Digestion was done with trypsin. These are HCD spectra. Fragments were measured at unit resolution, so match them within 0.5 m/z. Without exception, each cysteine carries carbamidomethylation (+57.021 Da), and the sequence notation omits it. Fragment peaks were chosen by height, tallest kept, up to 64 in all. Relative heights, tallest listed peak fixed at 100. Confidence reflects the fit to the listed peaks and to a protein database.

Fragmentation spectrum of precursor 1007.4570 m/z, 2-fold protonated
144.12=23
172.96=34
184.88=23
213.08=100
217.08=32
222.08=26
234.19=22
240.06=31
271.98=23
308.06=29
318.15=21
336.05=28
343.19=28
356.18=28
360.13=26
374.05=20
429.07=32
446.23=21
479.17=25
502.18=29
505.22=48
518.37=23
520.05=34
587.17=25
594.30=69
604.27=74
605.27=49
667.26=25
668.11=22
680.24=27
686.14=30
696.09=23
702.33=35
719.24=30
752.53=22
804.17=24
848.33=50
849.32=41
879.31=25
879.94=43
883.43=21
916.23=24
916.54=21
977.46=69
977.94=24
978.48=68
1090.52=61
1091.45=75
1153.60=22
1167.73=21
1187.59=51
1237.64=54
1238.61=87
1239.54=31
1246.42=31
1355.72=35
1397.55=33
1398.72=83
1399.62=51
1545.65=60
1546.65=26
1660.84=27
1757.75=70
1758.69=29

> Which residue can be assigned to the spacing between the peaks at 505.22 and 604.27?
A residue mass of 99.07, that of valine (V), matches the observed gap of 99.05.

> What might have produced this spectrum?
  EKPDFCFLEEDVGICR - 99%

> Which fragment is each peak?
y4 at 505.22 | y5 at 604.27 | y6 at 719.24 | y7 at 848.33 | y8 at 977.46 | y9 at 1090.52 | y10 at 1237.64 | y11 at 1397.55 | y14^2+ at 879.31 | y2-NH3 at 318.15 | y5-NH3 at 587.17 | y6-NH3 at 702.33 | b2-H2O at 240.06

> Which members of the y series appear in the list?
y4, y5, y6, y7, y8, y9, y10, y11 and y14.

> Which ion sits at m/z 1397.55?
The identity of the m/z 1397.55 peak is y11: the last 11 residues (CFLEEDVGICR), charge 1+.